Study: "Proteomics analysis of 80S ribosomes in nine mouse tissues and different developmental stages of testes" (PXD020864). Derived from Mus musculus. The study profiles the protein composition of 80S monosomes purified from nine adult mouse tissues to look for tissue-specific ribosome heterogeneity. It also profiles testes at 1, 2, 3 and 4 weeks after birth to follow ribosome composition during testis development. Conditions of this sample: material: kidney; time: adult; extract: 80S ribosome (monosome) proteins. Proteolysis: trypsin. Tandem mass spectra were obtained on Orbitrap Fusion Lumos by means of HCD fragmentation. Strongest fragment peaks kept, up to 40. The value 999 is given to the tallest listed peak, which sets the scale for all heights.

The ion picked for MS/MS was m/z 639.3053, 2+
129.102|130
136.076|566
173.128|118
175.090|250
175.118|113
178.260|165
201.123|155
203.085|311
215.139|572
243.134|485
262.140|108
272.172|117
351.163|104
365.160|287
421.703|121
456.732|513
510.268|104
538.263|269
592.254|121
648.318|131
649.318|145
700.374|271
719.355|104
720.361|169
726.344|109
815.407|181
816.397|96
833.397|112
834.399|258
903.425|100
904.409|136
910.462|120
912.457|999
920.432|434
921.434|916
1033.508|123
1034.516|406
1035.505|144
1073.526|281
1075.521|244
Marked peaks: 136.076: immonium Y; 175.090: a2+; 175.118: y1+; 203.085: b2+; 456.732: y7++; 538.263: y8++; 700.374: y5+; 815.407: y6+; 912.457: y7+; 1075.521: y8+
Leading candidate: AMYPDYFSKR
Estimated confidence: very likely
PTMs: none; Precursor mass error: +3.9 ppm; Share of listed intensity explained: 37%; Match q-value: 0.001; Order not fixed by the main ion series: A1-M2, Y6-K9
Another precursor seems to contribute: HEMPPHIYAITDTAYR (3+), giving 510.268: y4+; 592.254: b5+; 726.344: y6+; 910.462: y8+; 1073.526: y9+